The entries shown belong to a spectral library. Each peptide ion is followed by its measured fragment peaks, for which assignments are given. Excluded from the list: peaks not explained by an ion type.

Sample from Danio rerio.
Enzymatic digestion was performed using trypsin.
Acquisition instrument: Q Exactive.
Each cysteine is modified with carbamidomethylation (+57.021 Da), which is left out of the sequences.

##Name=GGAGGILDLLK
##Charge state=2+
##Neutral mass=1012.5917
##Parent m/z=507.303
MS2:
84.081, 9 [imm K-NH3]
86.097, 100 [imm L/I]
87.056, 7 [a2]
88.040, 2 [imm D]
101.071, 10 [internal GA-CO]
115.050, 13 [b2]
129.066, 8 [internal GA]
129.102, 14 [y1-H2O]
130.086, 11 [y1-NH3]
143.117, 6 [internal GI-CO]
147.113, 21 [y1]
158.093, 2 [a3]
168.077, 2 [b3-H2O]
171.113, 3 [internal GI]
186.087, 12 [b3]
199.181, 4 [internal IL-CO]
201.123, 10 [internal LD-CO]
215.114, 4 [a4]
227.175, 2 [internal IL]
228.133, 4 [internal GGI]
229.118, 4 [internal LD]
242.185, 3 [y2-H2O]
243.110, 4 [b4]
260.196, 12 [y2]
272.135, 4 [a5]
300.129, 4 [b5]
341.218, 2 [internal GGIL]
342.201, 10 [internal ILD]
373.281, 9 [y3]
395.205, 2 [b6-H2O]
399.224, 5 [internal GILD]
455.284, 2 [internal ILDL]
488.307, 8 [y4]
498.295, 2 [parent-H2O++]
601.391, 24 [y5]
623.309, 2 [b8-H2O]
714.476, 4 [y6]
771.498, 10 [y7]
828.518, 23 [y8]
Reliability: near certain, 99%

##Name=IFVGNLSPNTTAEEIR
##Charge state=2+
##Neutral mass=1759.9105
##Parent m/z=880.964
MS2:
172.071, 3 [internal GN]
175.119, 8 [y1]
183.112, 4 [internal LS-H2O]
201.123, 2 [internal LS]
212.103, 4 [internal PN]
219.149, 3 [internal FV-CO]
228.134, 3 [internal NL]
233.164, 29 [a2]
247.144, 4 [internal FV]
261.159, 35 [b2]
271.139, 11 [internal VGN]
285.155, 7 [internal GNL]
288.203, 9 [y2]
304.166, 2 [internal FVG]
313.152, 6 [internal PNT]
360.227, 3 [b3]
384.223, 5 [internal VGNL]
417.247, 6 [b4]
418.206, 3 [internal FVGN]
503.297, 4 [a5]
514.266, 10 [b5-NH3]
515.760, 4 [y9++]
528.278, 3 [y4-H2O]
531.292, 7 [b5]
546.287, 3 [y4]
617.323, 5 [y5]
627.349, 3 [b6-NH3]
644.378, 4 [b6]
713.394, 2 [b7-H2O]
714.381, 4 [b7-NH3]
718.372, 6 [y6]
819.421, 7 [y7]
933.460, 6 [y8]
1012.500, 4 [y9-H2O]
1013.484, 6 [y9-NH3]
1030.514, 100 [y9]
1100.529, 4 [y10-NH3]
1117.546, 85 [y10]
1230.631, 19 [y11]
1344.669, 9 [b13]
1401.694, 33 [y13]
1500.761, 13 [y14]
Reliability: near certain, 99%

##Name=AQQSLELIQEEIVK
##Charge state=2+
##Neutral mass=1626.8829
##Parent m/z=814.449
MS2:
129.102, 52 [y1-H2O]
130.086, 39 [y1-NH3]
147.113, 74 [y1]
183.076, 65 [b2-NH3]
200.103, 100 [b2]
246.180, 20 [y2]
311.134, 27 [b3-NH3]
328.160, 28 [b3]
353.181, 18 [internal IQE-H2O]
356.218, 14 [internal LEL]
359.265, 28 [y3]
371.190, 23 [internal IQE]
387.150, 20 [internal QEE]
397.183, 19 [b4-H2O]
415.193, 13 [b4]
458.223, 15 [internal QSLE]
488.306, 27 [y4]
500.232, 29 [internal IQEE]
617.352, 30 [y5]
705.894, 28 [y12-H2O++]
727.398, 21 [y6-H2O]
728.388, 25 [y6-NH3]
745.409, 62 [y6]
858.491, 87 [y7]
971.576, 100 [y8]
1100.618, 96 [y9]
1300.737, 63 [y11]
1411.765, 21 [y12-NH3]
1428.795, 31 [y12]
Reliability: near certain, 99%

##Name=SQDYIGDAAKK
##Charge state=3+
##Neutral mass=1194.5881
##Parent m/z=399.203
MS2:
84.045, 23 [imm Q-NH3]
84.081, 31 [imm K-NH3]
86.097, 100 [imm L/I]
88.040, 7 [imm D]
101.071, 2 [imm Q]
101.107, 3 [imm K]
129.102, 71 [y1-H2O]
130.086, 22 [y1-NH3]
136.075, 51 [imm Y]
147.112, 45 [y1]
198.087, 2 [b2-H2O]
199.071, 6 [b2-NH3]
209.144, 6 [y4++]
216.097, 19 [b2]
244.092, 8 [internal GDA]
257.196, 3 [y2-H2O]
258.109, 3 [internal DAA]
275.207, 9 [y2]
295.168, 6 [y6++]
314.097, 9 [b3-NH3]
315.130, 10 [internal GDAA]
331.124, 19 [b3]
346.244, 7 [y3]
351.708, 3 [y7++]
417.281, 16 [y4]
477.163, 4 [b4-NH3]
494.185, 5 [b4]
546.273, 4 [y10-NH3++]
571.317, 3 [y6-H2O]
589.329, 45 [y6]
702.413, 18 [y7]
Reliability: near certain, 99%

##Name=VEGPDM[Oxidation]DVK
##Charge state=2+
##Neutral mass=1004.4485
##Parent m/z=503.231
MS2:
70.066, 18 [imm P]
72.081, 100 [imm V]
84.045, 8 [imm E-H2O]
84.081, 19 [imm K-NH3]
101.107, 3 [imm K]
102.055, 19 [imm E]
129.102, 34 [y1-H2O]
130.086, 17 [y1-NH3]
147.113, 46 [y1]
201.123, 67 [a2]
229.118, 31 [b2]
246.181, 20 [y2]
258.144, 8 [a3]
270.109, 3 [internal GPD]
286.139, 3 [b3]
360.664, 7 [y6++]
361.208, 3 [y3]
389.176, 3 [y7++]
444.244, 3 [y4-CH4SO]
475.151, 4 [internal PDM[Oxidation]D]
508.243, 5 [y4]
623.273, 4 [y5]
656.326, 3 [y6-CH4SO]
713.346, 26 [y7-CH4SO]
720.317, 5 [y6]
777.343, 26 [y7]
842.387, 3 [y8-CH4SO]
888.375, 3 [y8-H2O]
906.387, 3 [y8]
Reliability: near certain, 99%